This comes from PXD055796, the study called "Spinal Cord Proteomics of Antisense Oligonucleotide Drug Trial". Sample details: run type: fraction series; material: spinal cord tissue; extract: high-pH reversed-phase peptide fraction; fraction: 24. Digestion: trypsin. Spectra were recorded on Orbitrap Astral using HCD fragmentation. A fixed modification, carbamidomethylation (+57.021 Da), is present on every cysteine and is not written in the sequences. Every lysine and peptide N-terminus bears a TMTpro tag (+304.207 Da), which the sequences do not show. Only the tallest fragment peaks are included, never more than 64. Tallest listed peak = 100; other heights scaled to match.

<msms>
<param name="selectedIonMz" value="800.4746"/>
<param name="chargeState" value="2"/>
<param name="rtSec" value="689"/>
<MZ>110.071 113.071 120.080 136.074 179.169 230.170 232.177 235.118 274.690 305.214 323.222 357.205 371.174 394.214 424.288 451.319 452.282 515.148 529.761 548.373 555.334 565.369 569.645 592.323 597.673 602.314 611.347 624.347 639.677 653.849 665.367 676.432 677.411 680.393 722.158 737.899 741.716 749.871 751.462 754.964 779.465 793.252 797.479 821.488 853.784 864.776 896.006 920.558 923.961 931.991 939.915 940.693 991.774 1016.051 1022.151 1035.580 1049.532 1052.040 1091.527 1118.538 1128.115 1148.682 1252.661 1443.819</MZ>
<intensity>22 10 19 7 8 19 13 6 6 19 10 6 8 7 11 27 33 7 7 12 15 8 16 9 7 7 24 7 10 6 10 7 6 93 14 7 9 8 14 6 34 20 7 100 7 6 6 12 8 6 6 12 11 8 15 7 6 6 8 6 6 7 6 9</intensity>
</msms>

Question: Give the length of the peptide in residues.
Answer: Residue count: 8.

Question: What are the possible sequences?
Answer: FLDVPLCK 0.99

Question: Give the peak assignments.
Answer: 821.488 = y4, 680.393 = b3, 779.465 = b4, 452.282 = b1, 451.319 = y1, 611.347 = y2, 305.214 = tag ion, 120.080 = immonium F, 751.462 = a4, 920.558 = y5, 424.288 = a1, 565.369 = b2, 371.174 = int PLC, 1148.682 = y7, 1035.580 = y6

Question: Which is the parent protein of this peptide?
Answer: Folate receptor beta (FOLR2, P14207), residues 123 to 130.

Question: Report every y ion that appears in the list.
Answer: y1, y2, y4, y5, y6 and y7.

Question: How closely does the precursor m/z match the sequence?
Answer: Compared with the calculated m/z (800.4748), the error amounts to -0.3 ppm.

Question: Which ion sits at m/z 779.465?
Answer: m/z 779.465 is due to b4, that is, the first 4 residues (FLDV), charge 1+.